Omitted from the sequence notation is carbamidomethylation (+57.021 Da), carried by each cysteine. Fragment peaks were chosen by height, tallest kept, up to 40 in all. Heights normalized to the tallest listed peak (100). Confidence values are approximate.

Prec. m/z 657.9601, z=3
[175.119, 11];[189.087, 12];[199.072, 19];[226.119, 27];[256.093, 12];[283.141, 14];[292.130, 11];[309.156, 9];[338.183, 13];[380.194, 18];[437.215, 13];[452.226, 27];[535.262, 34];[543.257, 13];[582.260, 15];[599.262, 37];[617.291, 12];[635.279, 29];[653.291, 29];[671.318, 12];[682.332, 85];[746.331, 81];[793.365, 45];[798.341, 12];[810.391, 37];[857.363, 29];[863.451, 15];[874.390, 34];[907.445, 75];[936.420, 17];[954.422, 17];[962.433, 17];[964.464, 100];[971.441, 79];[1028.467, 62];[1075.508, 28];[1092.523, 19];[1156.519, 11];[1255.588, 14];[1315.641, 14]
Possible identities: {"DTGPGPGAYQGPQFM(ox)NYR": 0.99}
Mods: oxidation on M15 | Elemental formula: C86H122N24O28S | Explained intensity: 84% | Cleavages seen: 10 of 17 | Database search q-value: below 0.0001 | Source protein: Outer dense fiber protein 3 (g.15499, A0A1B6GHM7) | Neutral mass: 1970.858 Da | Order not fixed by the main ion series: D1-A8
Identified fragments: 175.119 is y1, 189.087 is a2, 199.072 is b2-H2O, 226.119 is internal PQ, 256.093 is b3-H2O, 283.141 is internal QGP, 292.130 is internal YQ, 309.156 is internal GPGP, 338.183 is y2, 380.194 is internal PGPGA, 452.226 is y3, 535.262 is y4-CH4SO, 543.257 is internal PGPGAY, 599.262 is y4, 635.279 is b8-H2O, 653.291 is b8, 682.332 is y5-CH4SO, 746.331 is y5, 798.341 is b9-H2O, 810.391 is y6-CH4SO, 857.363 is y6-NH3, 874.390 is y6, 907.445 is y7-CH4SO, 954.422 is y7-NH3, 964.464 is y8-CH4SO, 971.441 is y7, 1028.467 is y8, 1092.523 is y9-CH4SO, 1156.519 is y9, 1255.588 is y10-CH4SO

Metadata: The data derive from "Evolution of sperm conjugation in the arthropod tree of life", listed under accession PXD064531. The sample: organism: Cuerna striata; material: spermatostyles (pooled from several males); extract: SDS-PAGE gel slice, in-gel tryptic digest; fraction: gel slice 4. The proteins had been digested by trypsin. MS used: Orbitrap Fusion Lumos.